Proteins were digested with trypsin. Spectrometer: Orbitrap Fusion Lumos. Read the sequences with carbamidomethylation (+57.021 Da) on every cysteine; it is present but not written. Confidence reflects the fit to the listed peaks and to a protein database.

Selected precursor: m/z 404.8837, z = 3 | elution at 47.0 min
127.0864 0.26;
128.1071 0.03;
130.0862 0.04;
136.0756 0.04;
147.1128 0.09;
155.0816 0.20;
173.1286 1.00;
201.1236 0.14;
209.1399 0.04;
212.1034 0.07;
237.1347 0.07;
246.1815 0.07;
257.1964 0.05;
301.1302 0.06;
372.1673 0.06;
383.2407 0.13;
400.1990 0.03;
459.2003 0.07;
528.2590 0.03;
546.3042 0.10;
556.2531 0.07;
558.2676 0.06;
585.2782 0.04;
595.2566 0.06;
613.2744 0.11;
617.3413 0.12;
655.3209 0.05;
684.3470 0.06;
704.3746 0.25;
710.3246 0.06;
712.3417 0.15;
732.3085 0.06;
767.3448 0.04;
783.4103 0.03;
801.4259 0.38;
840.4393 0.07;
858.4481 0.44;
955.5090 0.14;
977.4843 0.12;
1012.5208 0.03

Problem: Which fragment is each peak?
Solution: 127.0864 GP-CO internal, 130.0862 y1-NH3, 136.0756 Y immonium, 147.1128 y1, 155.0816 GP internal, 173.1286 a2, 201.1236 b2, 209.1399 HV-CO internal, 212.1034 GPG internal, 237.1347 HV internal, 246.1815 y2, 301.1302 YH internal, 372.1673 AYH internal, 383.2407 y3, 400.1990 YHV internal, 459.2003 SAYH internal, 546.3042 y4, 556.2531 PSAYH internal, 617.3413 y5, 655.3209 PSAYHV internal, 704.3746 y6, 783.4103 y7-H2O, 801.4259 y7, 840.4393 y8-H2O, 858.4481 y8, 955.5090 y9, 1012.5208 y10

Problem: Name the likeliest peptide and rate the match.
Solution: SLGPGPSAYHVK (confident)

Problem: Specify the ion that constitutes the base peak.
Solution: m/z 173.1286 is assigned as a2, that is, the first 2 residues (SL), charge 1+, minus CO.